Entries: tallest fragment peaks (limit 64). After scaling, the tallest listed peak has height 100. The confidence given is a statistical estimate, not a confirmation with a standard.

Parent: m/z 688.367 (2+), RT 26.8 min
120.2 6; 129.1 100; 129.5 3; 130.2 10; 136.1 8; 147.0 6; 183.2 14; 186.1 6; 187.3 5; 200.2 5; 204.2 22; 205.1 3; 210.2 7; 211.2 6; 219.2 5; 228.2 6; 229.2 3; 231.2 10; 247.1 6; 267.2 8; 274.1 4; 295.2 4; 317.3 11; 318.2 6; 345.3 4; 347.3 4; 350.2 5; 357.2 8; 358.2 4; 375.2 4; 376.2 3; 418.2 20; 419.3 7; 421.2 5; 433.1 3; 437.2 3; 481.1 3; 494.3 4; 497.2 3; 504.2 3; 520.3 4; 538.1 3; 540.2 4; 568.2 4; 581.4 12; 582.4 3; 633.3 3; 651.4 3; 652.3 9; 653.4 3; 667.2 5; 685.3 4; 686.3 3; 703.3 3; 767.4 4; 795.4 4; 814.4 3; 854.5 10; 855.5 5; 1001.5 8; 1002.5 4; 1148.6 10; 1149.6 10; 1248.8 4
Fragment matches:
147.0  y1 +K
204.2  y2 +G
317.3  y3 +L
418.2  y4 +T
581.4  y5 +Y
652.3  y6 +A
854.5  y8 +SD
1001.5  y9 +F
1148.6  y10 +F
228.2  b2 +KV
375.2  b3 +F
795.4  b7
129.1  y1-H2O
186.1  y2-H2O
210.2  b2-H2O
357.2  b3-H2O
504.2  b4-H2O
200.2  a2
347.3  a3
494.3  a4
120.2  imm. F
136.1  imm. Y
419.3  y4 iso1
582.4  y5 iso1
653.4  y6 iso1
855.5  y8 iso1
1002.5  y9 iso1
Putative peptide: KVFFSDAYTLGK
P(correct): 0.99
Competing matches: nothing close
Elemental formula: C66H98N14O18; Monoisotopic mass: 1374.7184 Da; Bond coverage: 9 of 11; Source protein: Uncharacterized protein (CHLRE_09g404900v5, A0A2K3DCK1); Organism: Chlamydomonas reinhardtii; Measured neutral mass: 1374.719 Da; Order taken from the database: K1-V2, S5-D6

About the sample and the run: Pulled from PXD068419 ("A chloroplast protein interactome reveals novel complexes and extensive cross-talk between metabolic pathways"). Sample source (organism): Chlamydomonas reinhardtii. Digestion of the proteins employed trypsin. For these measurements the instrument was Orbitrap Fusion Lumos. MS2 resolution: low (0.5 m/z tolerance).